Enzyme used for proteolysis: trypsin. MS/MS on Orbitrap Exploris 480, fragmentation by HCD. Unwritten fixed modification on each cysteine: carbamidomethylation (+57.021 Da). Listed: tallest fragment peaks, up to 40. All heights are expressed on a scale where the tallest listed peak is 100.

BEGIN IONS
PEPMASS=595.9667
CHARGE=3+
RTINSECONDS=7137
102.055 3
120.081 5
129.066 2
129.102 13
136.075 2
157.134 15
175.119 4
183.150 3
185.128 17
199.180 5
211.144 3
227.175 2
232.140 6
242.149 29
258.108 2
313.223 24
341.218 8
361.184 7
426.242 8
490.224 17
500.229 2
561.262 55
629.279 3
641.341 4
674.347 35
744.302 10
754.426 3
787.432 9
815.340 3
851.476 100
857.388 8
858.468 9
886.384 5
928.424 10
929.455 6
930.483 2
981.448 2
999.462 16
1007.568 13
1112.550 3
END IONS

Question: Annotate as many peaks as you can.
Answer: y1 (175.12); y2 (232.14); y3 (361.18); y4 (490.22); y5 (561.26); y6 (674.35); y7 (787.43); y8 (858.47); b2 (129.07); b3 (258.11); b6 (629.28); b7 (744.30); b8 (857.39); b9 (928.42); b10 (999.46); b11 (1112.55); b10-H2O (981.45); internal LI-CO (199.18); internal LI (227.18); E immonium (102.06)

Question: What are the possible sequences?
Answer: AGEEEIDIAALIAEEGR
Estimated confidence: high
Likely also present: ALGVPLTAFFR (2+), giving b2 (185.13); b3 (242.15); b4 (341.22); y5 (641.34); y6 (754.43); y7 (851.48); y9 (1007.57)